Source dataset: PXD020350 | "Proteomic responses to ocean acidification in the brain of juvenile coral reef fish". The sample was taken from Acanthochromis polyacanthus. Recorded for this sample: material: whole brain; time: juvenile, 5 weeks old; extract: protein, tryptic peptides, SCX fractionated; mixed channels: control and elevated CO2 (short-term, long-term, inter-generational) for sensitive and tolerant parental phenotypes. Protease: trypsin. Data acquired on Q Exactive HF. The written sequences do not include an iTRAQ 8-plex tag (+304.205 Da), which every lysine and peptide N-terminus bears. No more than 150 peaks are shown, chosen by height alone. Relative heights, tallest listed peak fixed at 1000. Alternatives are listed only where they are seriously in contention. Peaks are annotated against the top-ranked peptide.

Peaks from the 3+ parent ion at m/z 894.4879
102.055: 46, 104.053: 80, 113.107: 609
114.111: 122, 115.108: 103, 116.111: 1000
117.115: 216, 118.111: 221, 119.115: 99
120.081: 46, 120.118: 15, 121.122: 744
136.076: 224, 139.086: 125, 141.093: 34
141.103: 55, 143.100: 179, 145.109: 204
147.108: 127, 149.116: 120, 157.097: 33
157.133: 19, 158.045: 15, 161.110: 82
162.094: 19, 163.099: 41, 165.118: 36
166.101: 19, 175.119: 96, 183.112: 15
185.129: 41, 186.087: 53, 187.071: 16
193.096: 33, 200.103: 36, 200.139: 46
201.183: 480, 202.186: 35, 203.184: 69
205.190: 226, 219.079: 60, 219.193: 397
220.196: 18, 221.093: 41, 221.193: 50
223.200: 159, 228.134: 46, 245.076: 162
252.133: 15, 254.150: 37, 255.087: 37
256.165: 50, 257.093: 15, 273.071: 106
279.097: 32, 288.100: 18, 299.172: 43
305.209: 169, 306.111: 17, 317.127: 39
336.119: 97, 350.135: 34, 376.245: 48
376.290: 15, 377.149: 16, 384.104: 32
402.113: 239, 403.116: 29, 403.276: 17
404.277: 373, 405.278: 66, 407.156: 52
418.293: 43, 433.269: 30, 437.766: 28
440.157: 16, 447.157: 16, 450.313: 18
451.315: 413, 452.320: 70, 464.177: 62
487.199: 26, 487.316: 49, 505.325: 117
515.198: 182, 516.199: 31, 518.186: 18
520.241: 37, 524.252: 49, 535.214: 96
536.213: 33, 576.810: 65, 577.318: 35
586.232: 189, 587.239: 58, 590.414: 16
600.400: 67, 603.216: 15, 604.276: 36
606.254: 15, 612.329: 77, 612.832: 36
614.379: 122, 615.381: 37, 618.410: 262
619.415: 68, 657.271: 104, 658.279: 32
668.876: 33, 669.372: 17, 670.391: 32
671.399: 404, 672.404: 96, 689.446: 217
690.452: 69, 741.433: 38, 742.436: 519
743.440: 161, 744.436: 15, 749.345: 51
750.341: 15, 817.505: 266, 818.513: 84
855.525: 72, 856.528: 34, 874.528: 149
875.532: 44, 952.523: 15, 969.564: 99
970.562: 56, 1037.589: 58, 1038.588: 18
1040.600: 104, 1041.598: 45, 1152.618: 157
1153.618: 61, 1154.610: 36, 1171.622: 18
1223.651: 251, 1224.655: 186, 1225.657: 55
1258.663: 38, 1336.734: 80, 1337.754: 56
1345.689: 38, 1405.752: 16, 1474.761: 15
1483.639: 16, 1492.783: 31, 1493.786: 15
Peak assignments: 104.053 = imm M, 113.107 = reporter, 114.111 = reporter, 115.108 = reporter, 116.111 = reporter, 117.115 = reporter, 118.111 = reporter, 119.115 = reporter, 120.118 = reporter, 121.122 = reporter, 136.076 = imm Y, 157.133 = IA-CO internal, 185.129 = IA internal, 186.087 = QG internal, 187.071 = DA internal, 193.096 = GY-CO internal, 200.103 = AQ internal, 200.139 = NI-CO internal, 219.079 = SM internal, 221.093 = GY internal, 228.134 = NI internal, 279.097 = YD internal, 288.100 = SSM-H2O internal, 299.172 = ANI internal, 305.209 = whole tag, 306.111 = SSM internal, 317.127 = MAN internal, 336.119 = GYD internal, 350.135 = YDA internal, 377.149 = SSMA internal, 404.277 = b1, 405.278 = b1 13C, 407.156 = GYDA internal, 451.315 = y1, 452.320 = y1 13C, 464.177 = QGYD internal, 487.316 = b2-H2O, 505.325 = b2, 590.414 = a3, 600.400 = b3-H2O, 614.379 = y2, 615.381 = y2 13C, 618.410 = b3, 619.415 = b3 13C, 671.399 = y3, 672.404 = y3 13C, 689.446 = b4, 690.452 = b4 13C, 742.436 = y4, 743.440 = y4 13C, 817.505 = b5, 818.513 = b5 13C, 855.525 = y5, 856.528 = y5 13C, 874.528 = b6, 875.532 = b6 13C, 969.564 = y6, 970.562 = y6 13C, 1037.589 = b7, 1038.588 = b7 13C, 1040.600 = y7, 1041.598 = y7 13C, 1152.618 = b8, 1153.618 = b8 13C, 1223.651 = b9, 1224.655 = b9 13C, 1225.657 = b9 13C2, 1258.663 = y9, 1336.734 = b10, 1405.752 = b11-H2O, 1492.783 = b12-H2O, 1493.786 = b12-H2O 13C
Leading candidate: VTIAQGYDALSSMANIAGYK (very strong)
Modified residues: only the fixed ones
Elemental formula: C105[13C]14H193N29[15N]2O36S
Theoretical neutral mass: 2680.4356 Da
Explained intensity: 64%
Bonds covered: 18 of 19
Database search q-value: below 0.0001